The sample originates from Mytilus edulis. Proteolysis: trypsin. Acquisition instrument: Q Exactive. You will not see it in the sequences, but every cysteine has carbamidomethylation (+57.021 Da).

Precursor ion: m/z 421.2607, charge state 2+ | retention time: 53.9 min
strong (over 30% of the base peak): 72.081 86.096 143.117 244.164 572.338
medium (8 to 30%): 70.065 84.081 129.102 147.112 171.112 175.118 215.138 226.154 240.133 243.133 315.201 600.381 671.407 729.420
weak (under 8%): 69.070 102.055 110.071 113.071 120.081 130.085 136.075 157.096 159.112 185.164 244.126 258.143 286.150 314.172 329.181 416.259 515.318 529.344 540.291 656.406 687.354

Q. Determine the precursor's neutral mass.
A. Mass (neutral) 840.507 Da, computed as (m/z − 1.00728) × 2.

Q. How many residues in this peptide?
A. Residues: 9.

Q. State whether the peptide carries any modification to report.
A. Modifications to report: none.

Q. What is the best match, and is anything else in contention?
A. GLVGSLAPK
Posterior probability: 0.99

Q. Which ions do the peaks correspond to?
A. immonium P (70.065); immonium V (72.081); immonium K-NH3 (84.081); immonium L/I (86.096); y1-H2O (129.102); y1-NH3 (130.085); a2 (143.117); y1 (147.112); int. VG (157.096); b2 (171.112); y2-H2O (226.154); int. GSL-H2O (240.133); int. VGS (244.126); y2 (244.164); int. GSL (258.143); y3 (315.201); int. GSLA (329.181); y5 (515.318); y6 (572.338); y7 (671.407)

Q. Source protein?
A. DHRS4 (MEDL_55336, A0A8S3UPU8), residues 188 to 196.

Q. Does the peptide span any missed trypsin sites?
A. No.

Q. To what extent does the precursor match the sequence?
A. Using the theoretical m/z of 421.2607, one obtains an error of -0.1 ppm.